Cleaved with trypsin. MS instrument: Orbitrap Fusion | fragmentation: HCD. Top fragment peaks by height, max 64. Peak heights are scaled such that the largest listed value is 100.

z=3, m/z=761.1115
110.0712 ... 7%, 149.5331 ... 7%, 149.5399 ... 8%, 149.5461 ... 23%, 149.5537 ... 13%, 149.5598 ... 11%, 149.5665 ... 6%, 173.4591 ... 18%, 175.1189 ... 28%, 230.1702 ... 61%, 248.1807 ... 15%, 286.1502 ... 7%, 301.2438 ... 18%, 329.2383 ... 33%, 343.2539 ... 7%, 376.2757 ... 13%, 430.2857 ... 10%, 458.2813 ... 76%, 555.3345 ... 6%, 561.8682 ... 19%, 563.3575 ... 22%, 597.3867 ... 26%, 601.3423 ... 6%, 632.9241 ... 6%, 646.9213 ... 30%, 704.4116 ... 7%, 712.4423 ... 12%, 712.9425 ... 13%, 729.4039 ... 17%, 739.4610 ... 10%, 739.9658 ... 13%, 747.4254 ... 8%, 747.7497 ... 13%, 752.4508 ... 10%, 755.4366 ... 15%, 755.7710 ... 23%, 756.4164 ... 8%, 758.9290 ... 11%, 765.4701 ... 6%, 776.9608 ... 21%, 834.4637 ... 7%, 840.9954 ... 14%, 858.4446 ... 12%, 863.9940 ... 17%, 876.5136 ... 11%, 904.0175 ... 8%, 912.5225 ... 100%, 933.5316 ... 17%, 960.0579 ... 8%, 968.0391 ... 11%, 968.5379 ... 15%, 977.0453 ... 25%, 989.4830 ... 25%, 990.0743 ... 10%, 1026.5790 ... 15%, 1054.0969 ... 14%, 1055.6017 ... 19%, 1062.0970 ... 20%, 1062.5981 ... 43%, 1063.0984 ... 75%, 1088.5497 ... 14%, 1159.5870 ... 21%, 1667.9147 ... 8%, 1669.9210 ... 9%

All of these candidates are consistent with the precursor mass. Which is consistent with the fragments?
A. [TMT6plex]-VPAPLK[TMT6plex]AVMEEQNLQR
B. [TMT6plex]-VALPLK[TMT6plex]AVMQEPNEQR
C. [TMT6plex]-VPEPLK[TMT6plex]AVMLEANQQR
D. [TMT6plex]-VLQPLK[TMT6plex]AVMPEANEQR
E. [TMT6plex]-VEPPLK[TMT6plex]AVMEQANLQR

Choice E ([TMT6plex]-VEPPLK[TMT6plex]AVMEQANLQR). Matching b and y ions: 7 for A, 5 for B, 17 for C, 5 for D and 25 for E.

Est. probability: 0.99
Assignments:
y1	175.1189
y5	601.3423
y6	729.4039
y7	858.4446
y8	989.4830
y9	1088.5497
y10	1159.5870
y11 2+	758.9290
y13 2+	863.9940
y14 2+	912.5225
y15 2+	977.0453
b1	329.2383
b2	458.2813
b3	555.3345
b5	765.4701
b6 2+	561.8682
b7 2+	597.3867
b8 2+	646.9213
b9 2+	712.4423
b10 2+	776.9608
b11 2+	840.9954
b12 2+	876.5136
b13 2+	933.5316
b14 2+	990.0743
b15 2+	1054.0969
y2-NH3	286.1502
y14-NH3 2+	904.0175
y15-H2O 2+	968.0391
y15-NH3 2+	968.5379
a1	301.2438
a2	430.2857
prec-NH3 3+	755.4366
tag ion	230.1702
b9 2+ iso1	712.9425
prec-NH3 3+ iso1	755.7710